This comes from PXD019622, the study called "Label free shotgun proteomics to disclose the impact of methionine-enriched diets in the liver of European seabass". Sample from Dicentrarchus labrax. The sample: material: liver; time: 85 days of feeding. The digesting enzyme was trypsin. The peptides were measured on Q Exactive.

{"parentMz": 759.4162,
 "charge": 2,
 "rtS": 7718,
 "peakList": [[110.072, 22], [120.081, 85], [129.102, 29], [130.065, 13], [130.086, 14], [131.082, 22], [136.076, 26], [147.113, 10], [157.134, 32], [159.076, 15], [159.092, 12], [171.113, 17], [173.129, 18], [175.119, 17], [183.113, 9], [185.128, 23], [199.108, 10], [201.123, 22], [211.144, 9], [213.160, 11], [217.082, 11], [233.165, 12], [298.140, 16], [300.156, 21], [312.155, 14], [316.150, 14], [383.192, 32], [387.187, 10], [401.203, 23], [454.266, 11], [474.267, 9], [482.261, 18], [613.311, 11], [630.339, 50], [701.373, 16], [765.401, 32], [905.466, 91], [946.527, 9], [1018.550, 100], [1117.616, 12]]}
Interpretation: ALDTVLFGAPLMNR 90%
Modifications: none | Molecular formula: C68H112N18O19S | Monoisotopic mass: 1516.8072 Da | Precursor mass error: +7.0 ppm | Organism: Dicentrarchus labrax | Residues whose order the peaks leave open: A1-L2, F7-G8, P10-N13
Fragment ions:
m/z 120.081: immonium F
m/z 157.134: a2
m/z 173.129: int. TV-28
m/z 175.119: y1
m/z 183.113: int. TV-18
m/z 185.128: b2
m/z 201.123: int. TV
m/z 211.144: int. PL
m/z 213.160: int. VL
m/z 217.082: int. DT
m/z 298.140: int. DTV-18
m/z 300.156: b3
m/z 316.150: int. DTV
m/z 383.192: b4-18
m/z 401.203: b4
m/z 482.261: b5-18
m/z 613.311: y5-17
m/z 630.339: y5
m/z 701.373: y6
m/z 905.466: y8
m/z 1018.550: y9
m/z 1117.616: y10